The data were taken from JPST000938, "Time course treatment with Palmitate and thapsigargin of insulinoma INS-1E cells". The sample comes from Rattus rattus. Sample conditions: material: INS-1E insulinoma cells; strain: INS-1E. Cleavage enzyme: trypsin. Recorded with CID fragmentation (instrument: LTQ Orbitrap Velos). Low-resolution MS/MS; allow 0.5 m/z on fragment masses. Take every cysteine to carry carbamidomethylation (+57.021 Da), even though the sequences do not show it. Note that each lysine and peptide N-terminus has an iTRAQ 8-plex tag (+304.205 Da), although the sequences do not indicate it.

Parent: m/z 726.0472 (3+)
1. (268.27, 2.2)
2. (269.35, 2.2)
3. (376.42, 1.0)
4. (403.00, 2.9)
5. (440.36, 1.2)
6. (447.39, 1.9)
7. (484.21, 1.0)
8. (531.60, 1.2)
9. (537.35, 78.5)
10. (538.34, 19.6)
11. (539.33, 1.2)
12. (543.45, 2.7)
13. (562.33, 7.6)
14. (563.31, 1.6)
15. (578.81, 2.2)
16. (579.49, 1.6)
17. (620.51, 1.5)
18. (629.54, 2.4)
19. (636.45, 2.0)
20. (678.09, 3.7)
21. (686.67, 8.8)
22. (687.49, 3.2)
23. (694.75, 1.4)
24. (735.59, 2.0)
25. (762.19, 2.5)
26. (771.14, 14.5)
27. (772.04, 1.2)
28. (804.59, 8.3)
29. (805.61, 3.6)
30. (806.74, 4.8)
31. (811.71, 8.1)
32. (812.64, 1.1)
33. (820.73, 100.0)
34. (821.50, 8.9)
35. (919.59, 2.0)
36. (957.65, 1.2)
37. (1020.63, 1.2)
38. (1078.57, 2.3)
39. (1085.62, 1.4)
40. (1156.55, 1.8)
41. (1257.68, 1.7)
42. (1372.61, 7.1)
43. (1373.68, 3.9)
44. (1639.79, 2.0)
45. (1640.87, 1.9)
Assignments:
y8^2	403.00
y5	537.35
y5 iso1	538.34
b10^2	543.45
b3	562.33
b3 iso1	563.31
b11^2	578.81
b12^2	629.54
y6	636.45
b13-H2O^2	678.09
b13^2	686.67
b15-H2O^2	762.19
b15^2	771.14
y8	804.59
y8 iso1	805.61
b16-H2O^2	811.71
b16^2	820.73
y10	1020.63
b10	1085.62
b11	1156.55
b12	1257.68
b13	1372.61
b13 iso1	1373.68
b16	1639.79
b16 iso1	1640.87
Call: AADPGPGSGAATDPAVPPPAR (prob. 99%)
Modified residues: only the fixed ones
Calculated monoisotopic mass: 2175.1227 Da
Mass error: -1.3 ppm
Bond coverage: 7 of 20
Protein: Protein phosphatase 1 regulatory subunit (Ppp1r12c, A0A0G2K4R1)
Protein positions: 75-95
Neutral mass: 2175.120 Da
Order not shown by the fragments: A1-D3, P4-A10, P14-A15, P17-R21